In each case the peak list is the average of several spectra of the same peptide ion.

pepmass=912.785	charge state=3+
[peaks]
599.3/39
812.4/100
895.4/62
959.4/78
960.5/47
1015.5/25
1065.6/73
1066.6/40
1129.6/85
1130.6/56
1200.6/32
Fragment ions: 599.3 y5; 812.4 y7 +VN; 959.4 y8 +M[Oxidation]; 1129.6 y10 +GL; 1200.6 y11 +A; 960.5 y8 13C; 1130.6 y10 13C
Interpretation: LEGDSATIQVYEETAGLM[Oxidation]VNDPVLR
Probability: 60%
Runners-up: something else - 40%

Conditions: Sample: Zea mays. The technique used to fragment the peptides was HCD. Fragment tolerance: 0.5 m/z.